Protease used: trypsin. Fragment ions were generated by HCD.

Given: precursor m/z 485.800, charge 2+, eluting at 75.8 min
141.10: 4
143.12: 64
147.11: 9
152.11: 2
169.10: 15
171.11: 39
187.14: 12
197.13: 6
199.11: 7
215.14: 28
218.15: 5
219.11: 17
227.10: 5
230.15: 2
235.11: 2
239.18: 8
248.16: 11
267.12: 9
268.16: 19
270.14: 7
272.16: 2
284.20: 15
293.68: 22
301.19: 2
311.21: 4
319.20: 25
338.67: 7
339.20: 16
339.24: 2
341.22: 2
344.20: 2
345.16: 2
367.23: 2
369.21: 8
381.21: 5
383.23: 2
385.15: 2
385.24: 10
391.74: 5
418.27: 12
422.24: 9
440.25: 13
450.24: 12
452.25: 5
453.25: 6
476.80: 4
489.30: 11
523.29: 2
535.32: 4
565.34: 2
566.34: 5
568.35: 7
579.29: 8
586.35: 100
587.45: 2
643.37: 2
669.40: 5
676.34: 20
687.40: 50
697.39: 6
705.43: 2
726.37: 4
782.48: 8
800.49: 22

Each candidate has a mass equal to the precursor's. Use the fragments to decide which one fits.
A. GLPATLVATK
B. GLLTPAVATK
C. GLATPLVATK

B

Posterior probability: 0.99
Fragment assignments:
ion	m/z
y1	147.11
y2	248.16
y3	319.20
y4	418.27
y5	489.30
y6	586.35
y6^2	293.68
y7	687.40
y7^2	344.20
y8	800.49
b2	171.11
b3	284.20
b4	385.24
y2-H2O	230.15
y3-H2O	301.19
y6-H2O	568.35
y7-H2O	669.40
y8-H2O	782.48
y8-H2O^2	391.74
b4-H2O	367.23
b6-H2O	535.32
b8-H2O	705.43
a2	143.12
prec-H2O^2	476.80
internal-PA-CO	141.10
internal-PA	169.10
internal-LT-CO	187.14
internal-LT-H2O	197.13
internal-TP	199.11
internal-LT	215.14
internal-PAV	268.16
internal-TPA	270.14
internal-VAT	272.16
internal-PAVA	339.20
internal-TPAV	369.21
internal-LTPA	383.23
internal-PAVAT	440.25